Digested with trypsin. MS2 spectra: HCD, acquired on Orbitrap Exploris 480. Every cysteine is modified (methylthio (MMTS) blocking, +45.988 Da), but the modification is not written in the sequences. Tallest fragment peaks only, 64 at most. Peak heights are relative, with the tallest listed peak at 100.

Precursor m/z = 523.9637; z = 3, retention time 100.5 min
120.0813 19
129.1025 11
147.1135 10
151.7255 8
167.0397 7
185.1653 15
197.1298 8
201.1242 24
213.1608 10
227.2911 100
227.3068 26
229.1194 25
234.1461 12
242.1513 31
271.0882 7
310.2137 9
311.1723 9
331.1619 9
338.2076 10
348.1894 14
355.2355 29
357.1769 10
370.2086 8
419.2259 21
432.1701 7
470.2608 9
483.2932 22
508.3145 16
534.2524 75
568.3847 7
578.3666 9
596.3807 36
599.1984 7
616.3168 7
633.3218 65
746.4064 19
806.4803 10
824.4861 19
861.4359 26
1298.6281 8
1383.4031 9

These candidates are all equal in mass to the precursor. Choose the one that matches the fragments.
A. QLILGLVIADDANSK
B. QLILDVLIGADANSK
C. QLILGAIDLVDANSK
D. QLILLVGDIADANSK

QLILGAIDLVDANSK, labeled C. b and y ions with a match: 7 for A, 7 for B, 12 for C and 7 for D.

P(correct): 0.99
Peak annotations:
129.1025: y1-H2O
147.1135: y1
185.1653: LV-CO internal
201.1242: ID-CO internal
213.1608: LV internal
229.1194: ID internal
234.1461: y2
242.1513: b2
331.1619: y3-NH3
338.2076: b3-NH3
348.1894: y3
355.2355: b3
357.1769: GAID internal
419.2259: y4
508.3145: b5-NH3
534.2524: y5
568.3847: a6
578.3666: b6-H2O
596.3807: b6
633.3218: y6
746.4064: y7
806.4803: b8-H2O
824.4861: b8
861.4359: y8